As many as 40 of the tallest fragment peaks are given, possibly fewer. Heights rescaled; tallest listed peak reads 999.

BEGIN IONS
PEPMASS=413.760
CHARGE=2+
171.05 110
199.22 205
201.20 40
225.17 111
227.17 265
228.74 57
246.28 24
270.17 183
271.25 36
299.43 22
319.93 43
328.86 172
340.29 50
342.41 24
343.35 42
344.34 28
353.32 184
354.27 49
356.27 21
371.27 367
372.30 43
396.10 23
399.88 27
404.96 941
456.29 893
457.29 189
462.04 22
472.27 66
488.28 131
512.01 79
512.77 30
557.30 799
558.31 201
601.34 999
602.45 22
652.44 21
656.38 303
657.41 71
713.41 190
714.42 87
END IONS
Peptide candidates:
- LGVTPLAR (prob. 0.99)
PTMs: none
Calculated monoisotopic mass: 825.5072 Da
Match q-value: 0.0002
Neutral mass: 825.505 Da
Peak annotations:
- b_2+, 171.05
- y_4++, 228.74
- y_2+, 246.28
- b_3+, 270.17
- y_6++, 328.86
- b_4-H2O+, 353.32
- b_4-H2O+ isotope, 354.27
- b_4+, 371.27
- b_4+ isotope, 372.30
- p-H2O++, 404.96
- y_4+, 456.29
- y_4+ isotope, 457.29
- y_5+, 557.30
- y_5+ isotope, 558.31
- b_7+, 652.44
- y_6+, 656.38
- y_6+ isotope, 657.41
- y_7+, 713.41
- y_7+ isotope, 714.42

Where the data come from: The sample comes from Magallana gigas. Experimental condition: material: gill mitochondria; extract: phosphoprotein-enriched mitochondrial proteins. Cleaved with trypsin. Low-resolution MS/MS; allow 0.5 m/z on fragment masses.